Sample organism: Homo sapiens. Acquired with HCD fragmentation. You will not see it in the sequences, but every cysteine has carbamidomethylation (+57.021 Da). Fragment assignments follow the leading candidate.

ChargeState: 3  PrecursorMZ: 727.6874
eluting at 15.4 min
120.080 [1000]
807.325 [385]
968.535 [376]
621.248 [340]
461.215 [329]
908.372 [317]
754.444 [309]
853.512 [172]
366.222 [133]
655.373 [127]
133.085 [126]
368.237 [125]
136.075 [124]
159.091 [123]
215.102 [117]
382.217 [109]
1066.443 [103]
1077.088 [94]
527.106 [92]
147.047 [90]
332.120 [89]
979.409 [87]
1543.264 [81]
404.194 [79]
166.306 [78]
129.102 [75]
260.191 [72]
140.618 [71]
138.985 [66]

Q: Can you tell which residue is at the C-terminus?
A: K, that is, lysine.

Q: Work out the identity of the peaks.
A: y3 at 404.19, y4 at 461.22, y5 at 621.25, y6 at 807.33, y7 at 908.37, y8 at 979.41, y9 at 1066.44, b7 at 655.37, b8 at 754.44, b9 at 853.51, b10 at 968.54, y1-18 at 129.10, int. VD at 215.10, imm F at 120.08, imm W at 159.09

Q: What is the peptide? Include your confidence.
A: AAGDKLVVVDFSATWCGPCK, 99%

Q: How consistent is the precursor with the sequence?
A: The expected m/z is 727.6871, making the error +0.4 ppm.

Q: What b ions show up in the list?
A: b7, b8, b9 and b10.

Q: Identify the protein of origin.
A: Thioredoxin (TXN, P10599), residues 17 to 36.

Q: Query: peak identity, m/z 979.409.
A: The ion observed at m/z 979.409 is y8. It represents the last 8 residues (ATWCGPCK), charge 1+.